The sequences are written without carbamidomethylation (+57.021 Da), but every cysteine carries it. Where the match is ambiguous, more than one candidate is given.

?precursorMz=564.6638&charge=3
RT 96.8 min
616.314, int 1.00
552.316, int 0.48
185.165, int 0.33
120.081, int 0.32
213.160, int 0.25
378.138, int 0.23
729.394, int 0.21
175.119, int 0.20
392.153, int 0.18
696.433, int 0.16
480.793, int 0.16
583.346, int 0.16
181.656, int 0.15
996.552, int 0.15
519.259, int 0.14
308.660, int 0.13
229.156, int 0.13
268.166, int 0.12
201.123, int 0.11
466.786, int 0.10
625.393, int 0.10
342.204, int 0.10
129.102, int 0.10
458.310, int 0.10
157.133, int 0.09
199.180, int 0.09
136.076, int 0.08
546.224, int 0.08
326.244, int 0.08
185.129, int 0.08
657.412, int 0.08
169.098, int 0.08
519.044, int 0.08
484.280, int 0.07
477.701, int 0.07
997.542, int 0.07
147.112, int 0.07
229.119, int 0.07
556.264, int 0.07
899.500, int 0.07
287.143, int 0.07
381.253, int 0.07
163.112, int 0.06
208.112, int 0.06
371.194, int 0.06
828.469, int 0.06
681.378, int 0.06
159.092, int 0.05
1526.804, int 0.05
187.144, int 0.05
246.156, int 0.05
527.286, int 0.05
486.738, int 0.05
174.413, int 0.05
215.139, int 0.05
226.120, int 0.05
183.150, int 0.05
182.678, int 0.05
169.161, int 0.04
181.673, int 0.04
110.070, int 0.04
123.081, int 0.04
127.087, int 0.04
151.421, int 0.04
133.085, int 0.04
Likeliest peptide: VILLDAAPAVLPPM[Oxidation]GAK 99%
Chemical formula: C78H134N18O21S; Monoisotopic mass: 1690.9692 Da; Mass error: +0.2 ppm; Explained intensity: 50%; Cleavages seen: 10 of 16; Species: Mycobacterium tuberculosis; Measured neutral mass: 1690.970 Da; Order not shown by the fragments: V1-I2, L4-A6, P13-A16
Fragment ions:
129.102  y(1)-H2O+
147.112  y(1)+
185.165  a(2)+
201.123  y(2)-NH3+
213.160  b(2)+
268.166  int(PAV)
308.660  y(6)++
326.244  b(3)+
342.204  int(LLD)
371.194  int(LDAA)
381.253  int(PAVL)
519.259  y(5)+
552.316  y(6)-CH4SO+
616.314  y(6)+
625.393  b(6)+
696.433  b(7)+
729.394  y(7)+
828.469  y(8)+
899.500  y(9)+
996.552  y(10)+

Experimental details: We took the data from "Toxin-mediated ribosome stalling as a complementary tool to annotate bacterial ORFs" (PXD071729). The biological source of the sample is Mycobacterium tuberculosis H37Rv. Proteins were proteolysed with trypsin. These spectra were measured on Orbitrap Eclipse.